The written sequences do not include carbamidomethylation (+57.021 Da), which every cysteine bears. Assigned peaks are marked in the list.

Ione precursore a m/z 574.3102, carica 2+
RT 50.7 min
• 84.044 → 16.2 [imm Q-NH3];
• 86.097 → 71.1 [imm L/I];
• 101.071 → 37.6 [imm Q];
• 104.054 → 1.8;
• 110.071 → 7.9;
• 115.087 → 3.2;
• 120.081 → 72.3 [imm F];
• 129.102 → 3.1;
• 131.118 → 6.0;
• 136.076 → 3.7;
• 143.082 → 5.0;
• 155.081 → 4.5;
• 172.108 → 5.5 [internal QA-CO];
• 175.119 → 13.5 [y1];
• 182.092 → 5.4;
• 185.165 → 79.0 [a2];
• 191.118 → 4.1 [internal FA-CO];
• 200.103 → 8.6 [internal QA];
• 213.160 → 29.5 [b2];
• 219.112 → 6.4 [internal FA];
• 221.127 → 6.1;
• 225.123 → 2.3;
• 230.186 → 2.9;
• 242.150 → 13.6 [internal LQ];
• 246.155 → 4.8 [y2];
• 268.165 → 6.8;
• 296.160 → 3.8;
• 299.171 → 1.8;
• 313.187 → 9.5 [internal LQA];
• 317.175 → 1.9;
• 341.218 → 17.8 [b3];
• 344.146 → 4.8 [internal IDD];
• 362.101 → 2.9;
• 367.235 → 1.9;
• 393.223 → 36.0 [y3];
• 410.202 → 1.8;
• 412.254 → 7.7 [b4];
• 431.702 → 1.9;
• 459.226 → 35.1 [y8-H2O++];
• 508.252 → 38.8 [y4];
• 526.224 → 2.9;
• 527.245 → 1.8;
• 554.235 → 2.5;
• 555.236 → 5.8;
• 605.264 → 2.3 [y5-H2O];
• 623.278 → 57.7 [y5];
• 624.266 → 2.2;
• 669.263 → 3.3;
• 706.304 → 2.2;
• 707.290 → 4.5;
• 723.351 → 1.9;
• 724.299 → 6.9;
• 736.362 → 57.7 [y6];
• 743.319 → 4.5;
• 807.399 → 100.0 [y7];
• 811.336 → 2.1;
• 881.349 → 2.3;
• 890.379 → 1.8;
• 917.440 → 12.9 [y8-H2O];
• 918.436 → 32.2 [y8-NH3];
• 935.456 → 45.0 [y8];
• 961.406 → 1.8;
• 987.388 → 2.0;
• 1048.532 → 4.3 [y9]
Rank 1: VLQAIDDFAR (almost certain, 99%)
Modified residues: none
Formula: C51H82N14O16
Calculated mass: 1146.6033 Da
Explained intensity: 87%
Bonds covered: 9 of 9
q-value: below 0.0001
From protein: catechol O-methyltransferase (SMACR_03043, A0A8S8ZNT0)

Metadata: Organism(s): Sordaria macrospora. Recorded for this sample: strain: R19027 (wild type); genotype: wild type; genome: PRJNA391581; material: mycelium; time: 7 days; medium: BMM liquid medium; method: trypsin digestion, pH 8. The sample was digested using trypsin.